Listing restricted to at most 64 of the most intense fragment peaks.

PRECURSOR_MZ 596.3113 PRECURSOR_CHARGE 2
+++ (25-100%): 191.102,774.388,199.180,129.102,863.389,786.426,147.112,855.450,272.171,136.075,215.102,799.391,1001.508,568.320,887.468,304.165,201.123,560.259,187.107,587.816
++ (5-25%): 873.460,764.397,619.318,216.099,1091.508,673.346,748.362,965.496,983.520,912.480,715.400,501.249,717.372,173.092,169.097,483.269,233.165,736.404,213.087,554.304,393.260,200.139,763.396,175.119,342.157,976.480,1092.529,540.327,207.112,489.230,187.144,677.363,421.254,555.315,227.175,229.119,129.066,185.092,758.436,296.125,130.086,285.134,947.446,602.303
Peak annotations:
y2 +TA: 191.102
b2 +II: 227.175
b4 +GH: 421.254
b5 +F: 568.320
b6 +F: 715.400
b7 +A: 786.426
b8 +S: 873.460
b9 +Q: 1001.508
y2-H2O: 173.092
y9-H2O: 947.446
b8-H2O: 855.450
b9-H2O: 983.520
a2: 199.180
a4: 393.260
a5: 540.327
a7: 758.436
internal-GHF: 342.157
Possible identities:
1) IIGHFFASQTA | 0.99
Mods: none
Error: -0.3 ppm
Explained intensity: 31%
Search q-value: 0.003
Precursor neutral mass: 1190.608 Da
Termini: one end was not made by the enzyme

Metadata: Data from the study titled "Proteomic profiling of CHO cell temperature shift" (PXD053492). Sample species: Cricetulus griseus. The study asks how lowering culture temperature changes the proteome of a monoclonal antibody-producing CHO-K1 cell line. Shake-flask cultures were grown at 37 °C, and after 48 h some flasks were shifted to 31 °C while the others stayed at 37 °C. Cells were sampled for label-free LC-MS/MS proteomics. The sample: strain: CHO-K1 (monoclonal antibody producing); material: cells; medium: SFM-II; treatment: 37 °C (no shift). The peptides result from digestion with trypsin. Instrument and fragmentation method: Orbitrap Eclipse, HCD.